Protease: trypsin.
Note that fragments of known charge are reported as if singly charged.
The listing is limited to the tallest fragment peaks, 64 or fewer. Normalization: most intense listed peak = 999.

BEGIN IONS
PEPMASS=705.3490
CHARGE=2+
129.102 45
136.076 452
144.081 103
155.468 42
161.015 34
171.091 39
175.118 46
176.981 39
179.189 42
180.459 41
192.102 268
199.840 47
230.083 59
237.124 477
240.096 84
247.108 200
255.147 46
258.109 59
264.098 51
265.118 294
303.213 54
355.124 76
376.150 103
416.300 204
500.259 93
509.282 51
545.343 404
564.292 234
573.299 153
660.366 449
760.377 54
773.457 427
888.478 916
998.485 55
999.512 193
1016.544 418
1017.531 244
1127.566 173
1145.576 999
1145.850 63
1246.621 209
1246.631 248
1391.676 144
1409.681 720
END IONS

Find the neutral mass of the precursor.
Neutral mass = 2 × (m/z − 1.00728) = 1408.683 Da.

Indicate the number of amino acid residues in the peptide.
Residue count: 11.

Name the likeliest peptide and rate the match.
{"YTEQDLDELRK": "secure"}

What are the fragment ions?
303.213 is y2; 416.300 is y3; 545.343 is y4; 660.366 is y5; 773.457 is y6; 888.478 is y7; 1016.544 is y8; 1145.576 is y9; 573.299 is y9++; 1246.631 is y10; 265.118 is b2; 129.102 is y1-H2O; 999.512 is y8-NH3; 500.259 is y8-NH3++; 1127.566 is y9-H2O; 564.292 is y9-H2O++; 247.108 is b2-H2O; 376.150 is b3-H2O; 237.124 is a2; 258.109 is EQ internal; 136.076 is immonium Y

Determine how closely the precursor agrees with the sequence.
Since the calculated m/z is 705.3490, the error works out to 0.0 ppm.

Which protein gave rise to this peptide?
Serine/threonine-protein kinase RIO2 (LOC113503504, A0A7E5WMF0, Trichoplusia ni), residues 346 to 356.